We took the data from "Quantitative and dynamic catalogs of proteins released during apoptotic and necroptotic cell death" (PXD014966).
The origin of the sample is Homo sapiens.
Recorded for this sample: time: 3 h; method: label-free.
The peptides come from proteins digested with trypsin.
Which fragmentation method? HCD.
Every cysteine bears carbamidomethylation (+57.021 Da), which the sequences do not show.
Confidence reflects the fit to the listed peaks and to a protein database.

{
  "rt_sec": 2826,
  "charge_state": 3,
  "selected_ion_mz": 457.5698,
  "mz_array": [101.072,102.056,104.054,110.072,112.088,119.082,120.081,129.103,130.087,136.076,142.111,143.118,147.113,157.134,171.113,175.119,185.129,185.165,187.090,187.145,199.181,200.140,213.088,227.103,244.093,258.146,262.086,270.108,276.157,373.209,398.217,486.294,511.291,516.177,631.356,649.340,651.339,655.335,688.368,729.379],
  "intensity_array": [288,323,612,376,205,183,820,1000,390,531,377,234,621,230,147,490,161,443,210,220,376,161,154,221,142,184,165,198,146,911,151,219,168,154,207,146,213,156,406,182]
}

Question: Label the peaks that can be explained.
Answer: [(129.103, "y1-H2O"), (373.209, "y3"), (147.113, "y1"), (104.054, "Imm-M"), (130.087, "y1-NH3"), (102.056, "Imm-E"), (101.072, "Imm-Q"), (486.294, "y4"), (270.108, "int(PDG)"), (258.146, "y2-H2O"), (729.379, "y6"), (511.291, "b5"), (516.177, "int(PDGMD)"), (276.157, "y2")]

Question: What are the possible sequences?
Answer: KLPDGMDQLPEK [near certain, 99%]

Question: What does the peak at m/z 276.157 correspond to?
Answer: Identity of m/z 276.157: y2 - the last 2 residues (EK), charge 1+.

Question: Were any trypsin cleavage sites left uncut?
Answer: Missed after K1; count 1.

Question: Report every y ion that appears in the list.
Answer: y1, y2, y3, y4 and y6.